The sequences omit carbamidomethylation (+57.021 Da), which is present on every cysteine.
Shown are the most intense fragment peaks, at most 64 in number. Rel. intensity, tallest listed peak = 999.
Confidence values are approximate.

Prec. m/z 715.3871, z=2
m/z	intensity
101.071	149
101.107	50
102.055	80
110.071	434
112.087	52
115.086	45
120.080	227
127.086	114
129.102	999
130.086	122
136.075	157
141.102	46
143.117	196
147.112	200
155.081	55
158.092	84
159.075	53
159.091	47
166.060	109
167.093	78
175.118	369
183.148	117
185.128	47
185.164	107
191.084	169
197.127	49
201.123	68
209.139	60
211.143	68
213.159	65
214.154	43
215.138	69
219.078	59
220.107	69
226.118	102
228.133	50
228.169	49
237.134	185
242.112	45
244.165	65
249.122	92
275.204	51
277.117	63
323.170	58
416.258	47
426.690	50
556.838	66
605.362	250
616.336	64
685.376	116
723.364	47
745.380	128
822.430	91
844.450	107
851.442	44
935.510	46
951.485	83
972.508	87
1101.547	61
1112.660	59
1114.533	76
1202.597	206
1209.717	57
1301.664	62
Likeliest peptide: KVTEQVEAELAGR (99%)
Mods: none | Molecular formula: C60H104N18O22 | Calculated mass: 1428.7573 Da | Bond coverage: 9 of 12 | Precursor neutral mass: 1428.760 Da
Peak annotations: 175.118 [y1] | 1202.597 [y11] | 101.071 [Imm-Q] | 745.380 [y7] | 844.450 [y8] | 972.508 [y9] | 158.092 [y1-NH3] | 102.055 [Imm-E] | 211.143 [b2-NH3] | 616.336 [y6] | 1301.664 [y12] | 1101.547 [y10] | 112.087 [Imm-R-NH3] | 101.107 [a1] | 228.169 [b2] | 416.258 [y4]

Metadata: The enzyme used for digestion was trypsin. Acquisition details: instrument Q Exactive HF, fragmentation HCD.